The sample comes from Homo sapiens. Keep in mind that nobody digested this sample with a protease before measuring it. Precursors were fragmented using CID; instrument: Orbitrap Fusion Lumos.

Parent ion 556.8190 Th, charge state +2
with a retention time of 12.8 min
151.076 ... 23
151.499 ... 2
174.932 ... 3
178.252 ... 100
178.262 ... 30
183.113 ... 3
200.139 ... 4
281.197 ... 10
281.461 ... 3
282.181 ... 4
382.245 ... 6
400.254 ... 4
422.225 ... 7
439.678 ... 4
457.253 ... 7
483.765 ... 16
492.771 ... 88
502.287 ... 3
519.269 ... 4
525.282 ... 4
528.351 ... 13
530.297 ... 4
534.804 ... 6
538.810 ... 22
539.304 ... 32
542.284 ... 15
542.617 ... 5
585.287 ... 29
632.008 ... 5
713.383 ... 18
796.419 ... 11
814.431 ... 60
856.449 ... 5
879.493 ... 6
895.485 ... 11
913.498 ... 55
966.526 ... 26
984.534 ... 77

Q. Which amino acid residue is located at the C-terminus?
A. Lysine (K).

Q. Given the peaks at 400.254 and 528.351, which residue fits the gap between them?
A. It works out to 128.097, which fits lysine (K) (residue mass 128.095).

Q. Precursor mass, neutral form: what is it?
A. Subtract 1.00728 from the m/z and multiply the result by 2: 1111.623 Da.

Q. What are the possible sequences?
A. KAVTKYTSSK 99%

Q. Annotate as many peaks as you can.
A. 422.225 is y4, 585.287 is y5, 713.383 is y6, 814.431 is y7, 913.498 is y8, 457.253 is y8++, 984.534 is y9, 492.771 is y9++, 200.139 is b2, 400.254 is b4, 528.351 is b5, 879.493 is b8, 966.526 is b9, 483.765 is b9++, 796.419 is y7-H2O, 895.485 is y8-H2O, 183.113 is b2-NH3, 281.197 is b3-H2O, 282.181 is b3-NH3, 382.245 is b4-H2O

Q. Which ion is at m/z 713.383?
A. m/z 713.383, ion y6, the last 6 residues (KYTSSK), charge 1+.

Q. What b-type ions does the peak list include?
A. b2, b4, b5, b8 and b9.